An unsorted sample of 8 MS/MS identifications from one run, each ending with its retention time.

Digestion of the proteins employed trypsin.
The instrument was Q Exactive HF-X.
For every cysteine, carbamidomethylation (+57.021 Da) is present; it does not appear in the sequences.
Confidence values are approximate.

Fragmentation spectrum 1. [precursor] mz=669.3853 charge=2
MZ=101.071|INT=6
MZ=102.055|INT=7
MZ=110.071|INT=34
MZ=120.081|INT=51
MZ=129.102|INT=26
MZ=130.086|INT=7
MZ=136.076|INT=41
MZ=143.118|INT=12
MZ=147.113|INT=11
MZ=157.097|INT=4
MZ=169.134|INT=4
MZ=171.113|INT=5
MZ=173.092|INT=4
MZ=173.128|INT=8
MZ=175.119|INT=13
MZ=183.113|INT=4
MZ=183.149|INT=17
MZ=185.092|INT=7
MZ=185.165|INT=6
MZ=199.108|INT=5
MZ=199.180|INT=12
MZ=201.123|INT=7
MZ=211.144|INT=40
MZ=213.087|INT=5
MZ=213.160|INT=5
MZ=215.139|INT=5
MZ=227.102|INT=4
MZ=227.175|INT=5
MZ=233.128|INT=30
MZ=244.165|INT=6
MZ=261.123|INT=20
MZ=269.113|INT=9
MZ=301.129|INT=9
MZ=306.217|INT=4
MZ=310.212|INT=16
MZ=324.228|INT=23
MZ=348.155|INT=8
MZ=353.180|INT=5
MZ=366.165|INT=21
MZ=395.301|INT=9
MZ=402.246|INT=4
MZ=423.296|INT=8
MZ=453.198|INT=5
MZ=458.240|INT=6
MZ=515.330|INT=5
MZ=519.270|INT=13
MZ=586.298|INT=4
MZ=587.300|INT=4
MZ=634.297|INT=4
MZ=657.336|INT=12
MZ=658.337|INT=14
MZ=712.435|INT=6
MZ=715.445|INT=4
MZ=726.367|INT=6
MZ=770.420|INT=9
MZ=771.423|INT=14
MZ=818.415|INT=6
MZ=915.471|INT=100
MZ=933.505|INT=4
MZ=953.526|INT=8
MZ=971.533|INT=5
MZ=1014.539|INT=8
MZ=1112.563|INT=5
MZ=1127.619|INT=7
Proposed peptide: LPLVPALDACLR
Confidence: 0.99
Matched peaks: 175.12 -> y1, 183.15 -> a2, 211.14 -> b2, 306.22 -> b3-H2O, 310.21 -> int. PLV, 324.23 -> b3, 395.30 -> a4, 423.30 -> b4, 458.24 -> y8^2+, 519.27 -> y4, 634.30 -> y5, 818.42 -> y7, 915.47 -> y8, 1014.54 -> y9, 1127.62 -> y10
RT: 60.4 min

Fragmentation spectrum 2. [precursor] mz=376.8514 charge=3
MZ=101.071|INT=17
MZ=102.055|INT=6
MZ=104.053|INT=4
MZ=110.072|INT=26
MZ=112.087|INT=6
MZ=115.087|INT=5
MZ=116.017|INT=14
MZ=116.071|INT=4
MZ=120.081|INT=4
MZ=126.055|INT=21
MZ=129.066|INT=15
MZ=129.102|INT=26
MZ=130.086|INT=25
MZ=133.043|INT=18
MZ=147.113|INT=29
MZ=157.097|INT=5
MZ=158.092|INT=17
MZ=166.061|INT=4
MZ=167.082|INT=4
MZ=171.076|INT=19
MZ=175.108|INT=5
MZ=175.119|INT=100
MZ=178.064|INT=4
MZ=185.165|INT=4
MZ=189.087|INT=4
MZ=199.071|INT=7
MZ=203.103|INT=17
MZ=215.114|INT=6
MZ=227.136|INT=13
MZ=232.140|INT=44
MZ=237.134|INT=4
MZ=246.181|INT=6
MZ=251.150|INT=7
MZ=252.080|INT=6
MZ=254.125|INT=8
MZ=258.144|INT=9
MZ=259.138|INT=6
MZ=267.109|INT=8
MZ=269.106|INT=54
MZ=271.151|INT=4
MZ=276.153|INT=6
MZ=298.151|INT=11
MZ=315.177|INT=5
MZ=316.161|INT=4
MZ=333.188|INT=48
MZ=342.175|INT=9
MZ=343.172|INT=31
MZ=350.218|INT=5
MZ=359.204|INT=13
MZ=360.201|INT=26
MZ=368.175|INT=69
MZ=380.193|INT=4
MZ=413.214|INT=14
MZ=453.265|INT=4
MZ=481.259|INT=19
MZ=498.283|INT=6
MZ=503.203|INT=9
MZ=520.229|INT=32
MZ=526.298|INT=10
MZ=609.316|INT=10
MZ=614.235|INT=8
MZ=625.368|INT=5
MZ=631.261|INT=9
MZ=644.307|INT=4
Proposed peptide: MHVLQCQGR
Confidence: 0.99
Matched peaks: 101.07 -> imm. Q, 104.05 -> imm. M, 110.07 -> imm. H, 112.09 -> imm. R-NH3, 133.04 -> imm. C(cam), 158.09 -> y1-NH3, 175.12 -> y1, 215.11 -> y2-NH3, 232.14 -> y2, 237.13 -> int. HV, 269.11 -> b2, 343.17 -> y3-NH3, 350.22 -> int. HVL, 360.20 -> y3, 368.18 -> b3, 453.27 -> a4, 481.26 -> b4, 503.20 -> y4-NH3, 520.23 -> y4, 609.32 -> b5, 631.26 -> y5-NH3
RT: 17.3 min

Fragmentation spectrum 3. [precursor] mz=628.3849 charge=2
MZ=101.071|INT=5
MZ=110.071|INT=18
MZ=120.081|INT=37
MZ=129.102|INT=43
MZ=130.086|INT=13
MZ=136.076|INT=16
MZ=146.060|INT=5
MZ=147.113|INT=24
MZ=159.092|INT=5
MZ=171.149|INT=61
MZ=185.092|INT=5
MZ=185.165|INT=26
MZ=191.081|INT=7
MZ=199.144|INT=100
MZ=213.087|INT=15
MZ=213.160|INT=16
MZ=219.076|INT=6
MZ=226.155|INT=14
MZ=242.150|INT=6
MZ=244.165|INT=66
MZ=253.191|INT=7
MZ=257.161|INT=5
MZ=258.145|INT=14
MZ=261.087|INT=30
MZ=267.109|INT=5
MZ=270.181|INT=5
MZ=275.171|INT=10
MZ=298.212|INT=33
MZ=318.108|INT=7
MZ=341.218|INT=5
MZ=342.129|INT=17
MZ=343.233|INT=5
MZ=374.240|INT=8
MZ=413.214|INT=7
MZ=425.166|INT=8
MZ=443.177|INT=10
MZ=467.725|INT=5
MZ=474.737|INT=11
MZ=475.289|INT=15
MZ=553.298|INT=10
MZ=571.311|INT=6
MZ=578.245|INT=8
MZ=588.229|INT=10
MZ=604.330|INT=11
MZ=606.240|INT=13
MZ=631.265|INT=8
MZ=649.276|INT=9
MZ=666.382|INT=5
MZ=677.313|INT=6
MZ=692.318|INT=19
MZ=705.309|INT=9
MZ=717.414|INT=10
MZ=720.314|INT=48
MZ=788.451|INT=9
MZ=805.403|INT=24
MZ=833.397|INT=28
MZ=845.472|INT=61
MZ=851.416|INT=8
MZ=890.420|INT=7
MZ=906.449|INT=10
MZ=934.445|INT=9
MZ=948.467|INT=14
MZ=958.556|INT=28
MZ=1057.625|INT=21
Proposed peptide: VVVIGALETVQK
Confidence: 0.99
Matched peaks: 101.07 -> imm. Q, 129.10 -> y1-H2O, 130.09 -> y1-NH3, 147.11 -> y1, 171.15 -> a2, 199.14 -> b2, 242.15 -> int. IGA, 257.16 -> y2-H2O, 258.15 -> y2-NH3, 270.18 -> int. VIG, 275.17 -> y2, 298.21 -> b3, 341.22 -> int. VIGA, 374.24 -> y3, 475.29 -> y4, 604.33 -> y5, 717.41 -> y6, 788.45 -> y7, 845.47 -> y8, 958.56 -> y9, 1057.63 -> y10
RT: 43.2 min

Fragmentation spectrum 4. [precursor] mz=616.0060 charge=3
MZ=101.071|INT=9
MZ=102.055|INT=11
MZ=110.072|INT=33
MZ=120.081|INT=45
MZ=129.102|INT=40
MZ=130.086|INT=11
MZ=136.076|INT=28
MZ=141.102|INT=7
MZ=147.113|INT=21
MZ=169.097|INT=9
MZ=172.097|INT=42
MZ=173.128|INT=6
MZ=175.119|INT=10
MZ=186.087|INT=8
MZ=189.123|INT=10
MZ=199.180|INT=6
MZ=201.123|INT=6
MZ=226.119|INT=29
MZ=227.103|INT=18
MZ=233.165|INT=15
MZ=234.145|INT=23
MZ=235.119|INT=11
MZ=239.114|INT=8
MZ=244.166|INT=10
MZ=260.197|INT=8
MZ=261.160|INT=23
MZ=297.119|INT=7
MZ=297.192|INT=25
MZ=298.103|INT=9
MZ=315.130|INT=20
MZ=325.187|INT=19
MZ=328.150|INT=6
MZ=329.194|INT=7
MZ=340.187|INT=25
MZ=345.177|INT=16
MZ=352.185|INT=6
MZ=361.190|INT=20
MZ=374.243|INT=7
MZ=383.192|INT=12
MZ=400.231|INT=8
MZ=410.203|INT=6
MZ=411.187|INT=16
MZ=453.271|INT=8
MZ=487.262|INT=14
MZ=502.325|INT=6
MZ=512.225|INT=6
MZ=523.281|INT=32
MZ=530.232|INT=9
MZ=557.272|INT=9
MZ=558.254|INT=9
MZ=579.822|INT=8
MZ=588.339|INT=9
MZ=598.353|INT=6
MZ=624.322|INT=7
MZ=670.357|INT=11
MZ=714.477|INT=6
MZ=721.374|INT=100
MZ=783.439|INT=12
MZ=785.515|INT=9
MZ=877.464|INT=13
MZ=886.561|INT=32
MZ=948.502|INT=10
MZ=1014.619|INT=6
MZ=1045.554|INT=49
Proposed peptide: QGEIFLLPAGVPHSPQR
Confidence: 0.99
Matched peaks: 101.07 -> a1, 102.06 -> imm. E, 110.07 -> imm. H, 120.08 -> imm. F, 141.10 -> int. PA-CO, 169.10 -> int. PA, 175.12 -> y1, 186.09 -> b2, 226.12 -> int. PQ, 233.17 -> int. IF-CO, 235.12 -> int. PH, 261.16 -> int. IF, 297.12 -> b3-H2O, 298.10 -> b3-NH3, 315.13 -> b3, 325.19 -> int. PAGV, 352.19 -> y6-H2O^2+, 361.19 -> y6^2+, 374.24 -> int. IFL, 400.23 -> y3, 410.20 -> b4-H2O, 411.19 -> b4-NH3, 487.26 -> y4, 523.28 -> y10^2+, 557.27 -> b5-H2O, 558.25 -> b5-NH3, 579.82 -> y11^2+, 624.32 -> y5, 670.36 -> b6-H2O, 721.37 -> y6, 783.44 -> b7-H2O, 877.46 -> y8, 948.50 -> y9, 1045.55 -> y10
RT: 47.1 min

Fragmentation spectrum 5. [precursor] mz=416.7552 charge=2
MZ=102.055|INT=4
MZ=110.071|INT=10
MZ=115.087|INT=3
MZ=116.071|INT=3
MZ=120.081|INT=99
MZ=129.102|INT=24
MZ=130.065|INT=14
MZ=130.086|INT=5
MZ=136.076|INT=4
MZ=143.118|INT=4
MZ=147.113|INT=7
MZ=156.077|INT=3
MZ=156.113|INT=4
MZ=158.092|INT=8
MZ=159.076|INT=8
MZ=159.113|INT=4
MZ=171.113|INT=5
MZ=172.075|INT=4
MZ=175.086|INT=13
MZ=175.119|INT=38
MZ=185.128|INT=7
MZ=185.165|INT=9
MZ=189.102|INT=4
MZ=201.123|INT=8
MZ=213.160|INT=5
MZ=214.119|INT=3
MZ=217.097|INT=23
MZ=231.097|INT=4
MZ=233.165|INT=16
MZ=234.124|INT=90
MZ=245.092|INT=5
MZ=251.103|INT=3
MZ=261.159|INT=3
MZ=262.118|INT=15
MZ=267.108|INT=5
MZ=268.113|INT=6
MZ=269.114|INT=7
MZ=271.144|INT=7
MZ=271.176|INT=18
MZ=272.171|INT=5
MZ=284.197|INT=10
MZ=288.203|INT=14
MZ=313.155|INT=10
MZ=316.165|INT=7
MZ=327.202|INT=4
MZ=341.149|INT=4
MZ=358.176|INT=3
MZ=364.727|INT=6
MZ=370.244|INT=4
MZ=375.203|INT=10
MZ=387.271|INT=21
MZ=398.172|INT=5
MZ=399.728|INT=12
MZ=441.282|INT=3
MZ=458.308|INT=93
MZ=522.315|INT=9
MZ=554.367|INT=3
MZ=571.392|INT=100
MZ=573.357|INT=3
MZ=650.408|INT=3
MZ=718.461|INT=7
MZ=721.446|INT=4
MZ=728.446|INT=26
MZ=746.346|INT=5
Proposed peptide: NFLAVLR
Confidence: 0.99
Matched peaks: 120.08 -> imm. F, 143.12 -> int. AV-CO, 158.09 -> y1-NH3, 171.11 -> int. AV, 175.12 -> y1, 185.13 -> int. LA, 185.17 -> int. VL-CO, 213.16 -> int. VL, 233.17 -> int. FL-CO, 234.12 -> a2, 245.09 -> b2-NH3, 261.16 -> int. FL, 262.12 -> b2, 271.18 -> y2-NH3, 284.20 -> int. LAV, 288.20 -> y2, 358.18 -> b3-NH3, 370.24 -> y3-NH3, 375.20 -> b3, 387.27 -> y3, 441.28 -> y4-NH3, 458.31 -> y4, 554.37 -> y5-NH3, 571.39 -> y5, 718.46 -> y6
RT: 46.0 min

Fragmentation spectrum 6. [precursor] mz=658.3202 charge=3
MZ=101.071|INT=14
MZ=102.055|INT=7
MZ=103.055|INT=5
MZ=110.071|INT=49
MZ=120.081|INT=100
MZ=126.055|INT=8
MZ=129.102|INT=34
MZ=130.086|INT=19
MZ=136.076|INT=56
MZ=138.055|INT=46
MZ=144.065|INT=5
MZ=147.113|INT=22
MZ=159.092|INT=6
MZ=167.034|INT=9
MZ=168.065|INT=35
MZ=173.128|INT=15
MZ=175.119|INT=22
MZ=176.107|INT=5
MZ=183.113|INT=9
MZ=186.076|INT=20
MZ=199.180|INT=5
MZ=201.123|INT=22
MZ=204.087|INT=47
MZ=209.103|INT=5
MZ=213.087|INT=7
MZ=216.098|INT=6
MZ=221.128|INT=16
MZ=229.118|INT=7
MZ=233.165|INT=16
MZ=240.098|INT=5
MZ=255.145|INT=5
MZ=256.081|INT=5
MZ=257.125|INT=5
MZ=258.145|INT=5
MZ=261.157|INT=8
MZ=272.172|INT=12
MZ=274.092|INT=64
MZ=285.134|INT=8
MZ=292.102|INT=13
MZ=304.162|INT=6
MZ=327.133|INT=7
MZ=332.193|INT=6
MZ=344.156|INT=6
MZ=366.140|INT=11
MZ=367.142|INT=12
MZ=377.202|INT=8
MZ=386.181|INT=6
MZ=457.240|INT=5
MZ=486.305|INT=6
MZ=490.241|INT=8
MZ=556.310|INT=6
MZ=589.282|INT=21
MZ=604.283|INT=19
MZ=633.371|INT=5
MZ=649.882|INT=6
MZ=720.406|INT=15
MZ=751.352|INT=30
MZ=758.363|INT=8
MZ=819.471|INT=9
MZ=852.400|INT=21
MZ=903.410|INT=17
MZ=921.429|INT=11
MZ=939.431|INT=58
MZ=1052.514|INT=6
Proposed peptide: LSQQVSDYLSTFNWER
Confidence: 0.99
Matched peaks: 101.07 -> imm. Q, 102.06 -> imm. E, 120.08 -> imm. F, 136.08 -> imm. Y, 159.09 -> imm. W, 173.13 -> a2, 175.12 -> y1, 183.11 -> b2-H2O, 201.12 -> b2, 304.16 -> y2, 344.16 -> int. SQQ, 457.24 -> b4, 490.24 -> y3, 556.31 -> b5, 604.28 -> y4, 751.35 -> y5, 758.36 -> b7, 852.40 -> y6, 921.43 -> b8, 939.43 -> y7, 1052.51 -> y8
RT: 63.3 min

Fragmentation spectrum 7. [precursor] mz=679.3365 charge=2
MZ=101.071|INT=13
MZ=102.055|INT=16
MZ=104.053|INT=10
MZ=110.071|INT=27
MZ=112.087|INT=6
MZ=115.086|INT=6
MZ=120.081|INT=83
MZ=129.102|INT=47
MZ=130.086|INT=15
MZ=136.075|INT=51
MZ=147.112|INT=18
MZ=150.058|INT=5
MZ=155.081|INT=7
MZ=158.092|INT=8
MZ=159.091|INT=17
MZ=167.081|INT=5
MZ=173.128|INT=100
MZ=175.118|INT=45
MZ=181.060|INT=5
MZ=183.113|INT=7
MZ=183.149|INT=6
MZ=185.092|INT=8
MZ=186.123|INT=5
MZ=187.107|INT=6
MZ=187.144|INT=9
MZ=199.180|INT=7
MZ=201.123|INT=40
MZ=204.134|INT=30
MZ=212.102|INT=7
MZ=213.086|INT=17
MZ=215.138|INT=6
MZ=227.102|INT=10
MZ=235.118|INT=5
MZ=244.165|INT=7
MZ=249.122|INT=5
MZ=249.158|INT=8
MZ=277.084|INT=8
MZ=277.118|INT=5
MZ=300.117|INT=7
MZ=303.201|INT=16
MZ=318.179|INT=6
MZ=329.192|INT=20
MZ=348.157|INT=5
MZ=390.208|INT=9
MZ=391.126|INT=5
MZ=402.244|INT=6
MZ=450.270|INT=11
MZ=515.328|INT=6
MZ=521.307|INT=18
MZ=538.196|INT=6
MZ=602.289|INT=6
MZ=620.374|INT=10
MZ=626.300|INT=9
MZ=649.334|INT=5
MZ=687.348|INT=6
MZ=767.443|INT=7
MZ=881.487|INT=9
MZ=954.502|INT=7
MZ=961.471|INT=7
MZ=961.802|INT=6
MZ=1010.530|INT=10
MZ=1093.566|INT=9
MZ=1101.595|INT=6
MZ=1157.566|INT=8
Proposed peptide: TVM(ox)ENFVAFVGK
Confidence: 0.90
Matched peaks: 102.06 -> imm. E, 104.05 -> imm. M, 120.08 -> imm. F, 129.10 -> y1-H2O, 130.09 -> y1-NH3, 147.11 -> y1, 173.13 -> a2, 183.11 -> b2-H2O, 186.12 -> y2-H2O, 187.11 -> y2-NH3, 201.12 -> b2, 204.13 -> y2, 277.08 -> int. M(ox)E, 303.20 -> y3, 318.18 -> int. FVA, 348.16 -> b3, 391.13 -> int. M(ox)EN, 450.27 -> y4, 521.31 -> y5, 538.20 -> int. M(ox)ENF, 620.37 -> y6, 767.44 -> y7, 881.49 -> y8, 1010.53 -> y9, 1093.57 -> y10-CH4SO, 1157.57 -> y10
RT: 55.6 min

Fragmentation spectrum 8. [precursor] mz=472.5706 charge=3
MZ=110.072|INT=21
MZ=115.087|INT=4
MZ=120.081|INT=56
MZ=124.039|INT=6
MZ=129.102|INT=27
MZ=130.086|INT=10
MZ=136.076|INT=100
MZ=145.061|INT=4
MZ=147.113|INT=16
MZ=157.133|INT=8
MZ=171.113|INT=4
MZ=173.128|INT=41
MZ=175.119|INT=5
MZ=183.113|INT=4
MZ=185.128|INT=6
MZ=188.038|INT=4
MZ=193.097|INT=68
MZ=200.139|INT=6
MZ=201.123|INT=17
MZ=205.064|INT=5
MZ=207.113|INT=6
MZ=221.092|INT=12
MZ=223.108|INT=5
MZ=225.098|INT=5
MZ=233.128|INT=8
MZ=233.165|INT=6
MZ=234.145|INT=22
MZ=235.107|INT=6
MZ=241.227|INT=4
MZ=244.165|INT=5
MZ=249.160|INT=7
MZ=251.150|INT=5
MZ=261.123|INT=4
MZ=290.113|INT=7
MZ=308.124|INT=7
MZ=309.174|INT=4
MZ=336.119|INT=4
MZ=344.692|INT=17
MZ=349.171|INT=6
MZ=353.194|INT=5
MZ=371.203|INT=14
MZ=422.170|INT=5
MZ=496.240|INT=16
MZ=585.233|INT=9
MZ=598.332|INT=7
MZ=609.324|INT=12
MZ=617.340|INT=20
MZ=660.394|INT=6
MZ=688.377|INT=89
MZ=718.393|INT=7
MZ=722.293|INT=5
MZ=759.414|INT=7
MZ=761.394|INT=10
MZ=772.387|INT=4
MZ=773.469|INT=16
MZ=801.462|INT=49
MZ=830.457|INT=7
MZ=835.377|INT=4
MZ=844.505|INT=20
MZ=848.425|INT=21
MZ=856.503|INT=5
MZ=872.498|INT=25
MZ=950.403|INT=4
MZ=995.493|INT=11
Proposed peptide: GYSLFSYNIHSK
Confidence: 0.99
Matched peaks: 110.07 -> imm. H, 120.08 -> imm. F, 129.10 -> y1-H2O, 130.09 -> y1-NH3, 136.08 -> imm. Y, 147.11 -> y1, 173.13 -> int. SL-CO, 183.11 -> int. SL-H2O, 193.10 -> a2, 201.12 -> int. SL, 207.11 -> int. FS-CO, 221.09 -> b2, 225.10 -> int. HS, 234.15 -> y2, 235.11 -> int. FS, 251.15 -> int. IH, 290.11 -> b3-H2O, 308.12 -> b3, 353.19 -> y3-H2O, 371.20 -> y3, 598.33 -> y5, 761.39 -> y6, 848.43 -> y7, 995.49 -> y8
Another precursor seems to contribute: LGM(ox)FDLHYCDK (3+), giving 171.11 -> b2, 422.17 -> y3, 585.23 -> y4, 722.29 -> y5, 835.38 -> y6, 950.40 -> y7
RT: 37.1 min